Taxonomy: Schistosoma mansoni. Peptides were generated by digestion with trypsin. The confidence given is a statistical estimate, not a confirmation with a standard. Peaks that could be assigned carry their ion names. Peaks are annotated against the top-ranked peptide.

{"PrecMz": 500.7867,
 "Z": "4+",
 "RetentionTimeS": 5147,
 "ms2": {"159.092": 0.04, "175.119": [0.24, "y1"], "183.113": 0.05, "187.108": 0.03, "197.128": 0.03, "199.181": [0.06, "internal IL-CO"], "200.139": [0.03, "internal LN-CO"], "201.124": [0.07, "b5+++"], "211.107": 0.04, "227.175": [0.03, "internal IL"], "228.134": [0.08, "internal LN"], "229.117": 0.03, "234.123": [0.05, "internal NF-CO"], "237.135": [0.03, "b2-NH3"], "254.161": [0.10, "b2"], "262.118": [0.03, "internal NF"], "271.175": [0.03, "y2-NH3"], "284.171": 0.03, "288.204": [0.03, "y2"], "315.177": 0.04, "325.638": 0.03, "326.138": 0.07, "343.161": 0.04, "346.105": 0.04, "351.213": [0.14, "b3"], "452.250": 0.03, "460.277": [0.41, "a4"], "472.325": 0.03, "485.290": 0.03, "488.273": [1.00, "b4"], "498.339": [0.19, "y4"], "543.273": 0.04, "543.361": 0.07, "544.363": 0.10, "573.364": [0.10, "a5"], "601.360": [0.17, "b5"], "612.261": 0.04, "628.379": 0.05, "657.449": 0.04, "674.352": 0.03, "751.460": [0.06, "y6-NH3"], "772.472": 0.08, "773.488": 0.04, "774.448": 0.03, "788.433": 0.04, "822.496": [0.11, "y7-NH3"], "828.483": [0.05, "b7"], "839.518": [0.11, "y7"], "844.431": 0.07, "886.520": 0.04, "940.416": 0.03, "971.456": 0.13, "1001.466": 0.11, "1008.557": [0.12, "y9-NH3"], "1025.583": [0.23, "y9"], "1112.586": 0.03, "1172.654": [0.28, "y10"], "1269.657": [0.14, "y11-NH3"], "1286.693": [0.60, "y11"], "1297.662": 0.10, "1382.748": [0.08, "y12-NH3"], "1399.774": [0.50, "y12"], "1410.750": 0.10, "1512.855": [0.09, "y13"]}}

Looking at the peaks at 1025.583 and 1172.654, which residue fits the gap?
A gap of 147.071 fits phenylalanine (F), residue mass 147.068.

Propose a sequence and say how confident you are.
RPPHILNFGEANRPLLR
P(correct): 99%

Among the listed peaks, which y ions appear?
y1, y2, y4, y7, y9, y10, y11, y12 and y13.

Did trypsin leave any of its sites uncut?
None were missed.

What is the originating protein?
HTH La-type RNA-binding domain-containing protein (A0A3Q0KF80), residues 17 to 33.

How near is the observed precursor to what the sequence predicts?
A theoretical m/z of 500.7880 puts the error at -2.5 ppm.